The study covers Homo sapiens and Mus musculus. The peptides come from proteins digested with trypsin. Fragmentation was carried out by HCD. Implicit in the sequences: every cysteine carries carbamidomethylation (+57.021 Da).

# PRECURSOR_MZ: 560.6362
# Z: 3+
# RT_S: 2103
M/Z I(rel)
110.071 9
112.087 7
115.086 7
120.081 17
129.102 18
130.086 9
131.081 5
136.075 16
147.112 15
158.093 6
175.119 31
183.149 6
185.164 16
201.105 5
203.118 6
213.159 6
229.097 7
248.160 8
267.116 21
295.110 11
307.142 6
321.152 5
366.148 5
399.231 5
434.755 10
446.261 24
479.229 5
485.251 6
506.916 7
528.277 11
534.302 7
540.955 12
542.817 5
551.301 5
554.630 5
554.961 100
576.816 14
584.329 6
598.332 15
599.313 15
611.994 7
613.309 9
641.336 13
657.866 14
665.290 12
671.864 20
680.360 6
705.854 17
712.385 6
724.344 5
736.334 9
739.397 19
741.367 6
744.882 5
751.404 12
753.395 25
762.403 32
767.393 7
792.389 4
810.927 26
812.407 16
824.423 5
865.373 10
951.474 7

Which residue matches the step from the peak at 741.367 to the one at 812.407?
The step is 71.040; alanine (A) has residue mass 71.037 and matches it.

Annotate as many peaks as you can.
175.119 is y1+ +R, 485.251 is y3+ +FY, 613.309 is y4+ +Q, 741.367 is y5+ +Q, 812.407 is y6+ +A, 576.816 is y9++ +ALR, 641.336 is y10++ +E, 705.854 is y11++ +E, 762.403 is y12++ +L, 399.231 is b3+ +RLE, 528.277 is b4+ +E, 599.313 is b5+ +A, 434.755 is b7++ +LR, 534.302 is b9++ +AQ, 598.332 is b10++ +Q, 671.864 is b11++ +F, 753.395 is b12++ +Y, 158.093 is y1-NH3+, 321.152 is y2-NH3+, 724.344 is y5-NH3+, 951.474 is y7-NH3+, 744.882 is b12-NH3++, 554.630 is prec-H2O+++, 554.961 is prec-NH3+++, 112.087 is R-NH3 immonium, 120.081 is F immonium, 136.075 is Y immonium

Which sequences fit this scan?
* RLEEALRAQQFYR (99%)

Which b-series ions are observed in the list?
b3, b4, b5, b7, b9, b10, b11 and b12.